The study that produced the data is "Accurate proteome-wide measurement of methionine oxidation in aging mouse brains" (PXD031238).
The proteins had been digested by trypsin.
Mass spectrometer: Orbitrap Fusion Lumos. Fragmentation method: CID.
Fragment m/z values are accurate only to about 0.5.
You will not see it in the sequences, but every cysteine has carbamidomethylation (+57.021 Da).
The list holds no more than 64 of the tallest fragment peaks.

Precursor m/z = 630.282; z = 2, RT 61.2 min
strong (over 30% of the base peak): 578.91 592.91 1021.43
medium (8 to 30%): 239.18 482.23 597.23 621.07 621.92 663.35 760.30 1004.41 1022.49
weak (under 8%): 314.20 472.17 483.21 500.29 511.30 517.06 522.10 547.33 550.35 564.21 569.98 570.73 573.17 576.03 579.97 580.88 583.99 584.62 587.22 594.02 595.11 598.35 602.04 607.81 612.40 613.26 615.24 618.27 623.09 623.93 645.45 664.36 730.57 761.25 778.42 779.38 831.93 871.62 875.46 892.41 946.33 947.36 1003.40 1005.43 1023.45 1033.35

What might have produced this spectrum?
1) LISWYDNEYG (prob. 0.99)

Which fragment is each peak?
239.18 -> y2; 482.23 -> y4; 597.23 -> y5; 760.30 -> y6; 946.33 -> y7; 500.29 -> b4; 663.35 -> b5; 778.42 -> b6; 892.41 -> b7; 1021.43 -> b8; 645.45 -> b5-H2O; 1004.41 -> b8-NH3; 621.07 -> parent-H2O^2+; 483.21 -> y4 13C; 598.35 -> y5 13C; 664.36 -> b5 13C; 761.25 -> y6 13C; 779.38 -> b6 13C; 947.36 -> y7 13C; 1005.43 -> b8-NH3 13C; 1022.49 -> b8 13C

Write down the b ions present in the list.
b4, b5, b6, b7 and b8.

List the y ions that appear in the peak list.
y2, y4, y5, y6 and y7.